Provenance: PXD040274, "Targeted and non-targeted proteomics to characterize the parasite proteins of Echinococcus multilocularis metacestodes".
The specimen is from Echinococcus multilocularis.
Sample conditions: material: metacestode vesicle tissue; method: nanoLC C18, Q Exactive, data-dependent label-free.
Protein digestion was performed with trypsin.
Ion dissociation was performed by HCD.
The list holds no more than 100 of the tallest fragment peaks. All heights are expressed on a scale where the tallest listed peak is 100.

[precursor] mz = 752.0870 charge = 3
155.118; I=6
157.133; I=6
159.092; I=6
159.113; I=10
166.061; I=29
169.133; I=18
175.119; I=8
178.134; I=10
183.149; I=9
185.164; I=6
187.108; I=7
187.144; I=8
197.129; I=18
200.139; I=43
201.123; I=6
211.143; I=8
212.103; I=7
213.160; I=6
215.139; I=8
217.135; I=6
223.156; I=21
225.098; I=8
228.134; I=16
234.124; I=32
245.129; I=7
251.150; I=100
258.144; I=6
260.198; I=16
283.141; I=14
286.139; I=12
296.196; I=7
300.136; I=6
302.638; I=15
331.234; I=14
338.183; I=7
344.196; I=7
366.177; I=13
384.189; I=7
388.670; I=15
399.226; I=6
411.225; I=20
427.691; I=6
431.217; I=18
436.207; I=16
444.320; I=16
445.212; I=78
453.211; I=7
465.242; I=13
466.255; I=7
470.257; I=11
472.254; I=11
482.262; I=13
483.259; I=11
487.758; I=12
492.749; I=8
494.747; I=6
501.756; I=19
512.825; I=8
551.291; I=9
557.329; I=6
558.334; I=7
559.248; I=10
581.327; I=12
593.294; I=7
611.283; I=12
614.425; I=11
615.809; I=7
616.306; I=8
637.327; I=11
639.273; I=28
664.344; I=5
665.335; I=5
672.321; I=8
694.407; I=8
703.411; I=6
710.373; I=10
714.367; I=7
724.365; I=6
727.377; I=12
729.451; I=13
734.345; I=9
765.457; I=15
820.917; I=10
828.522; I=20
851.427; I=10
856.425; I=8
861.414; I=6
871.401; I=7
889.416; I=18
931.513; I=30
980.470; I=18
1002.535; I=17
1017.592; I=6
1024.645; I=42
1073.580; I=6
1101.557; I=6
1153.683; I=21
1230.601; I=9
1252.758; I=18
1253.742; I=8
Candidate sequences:
* LHSDLADHLVEPVVDAVLAIK [very high]
Theoretical neutral mass: 2253.2369 Da
Taxon: Echinococcus multilocularis
Measured neutral mass: 2253.239 Da
Order taken from the database: L1-H2, L5-A6, D7-H8, I20-K21
Peak annotations: 251.150 -> b2+ | 445.212 -> b8++ | 1024.645 -> y10+ | 1153.683 -> y11+ | 223.156 -> a2+ | 411.225 -> internal-PVVD | 828.522 -> y8+ | 501.756 -> b9++ | 197.129 -> internal-PV | 889.416 -> b8+ | 1252.758 -> y12+ | 169.133 -> internal-PV-CO | 444.320 -> y4+ | 260.198 -> y2+ | 436.207 -> b8-H2O++ | 331.234 -> y3+ | 366.177 -> internal-DHL | 729.451 -> y7+ | 482.262 -> internal-PVVDA | 581.327 -> internal-PVVDAV | 286.139 -> internal-VDA | 614.425 -> y6+ | 637.327 -> b6+ | 820.917 -> b15++ | 551.291 -> b10++ | 1230.601 -> b11+ | 734.345 -> b7-H2O+ | 856.425 -> b16++ | 225.098 -> internal-HS | 616.306 -> b11++ 13C | 492.749 -> b9-H2O++ | 512.825 -> y10++ | 615.809 -> b11++ | 871.401 -> b8-H2O+ | 296.196 -> internal-PVV | 338.183 -> b3+ | 453.211 -> b4+ | 1073.580 -> a10+ | 213.160 -> internal-LV | 185.164 -> internal-LV-CO | 1101.557 -> b10+ | 399.226 -> internal-DAVL | 664.344 -> b12++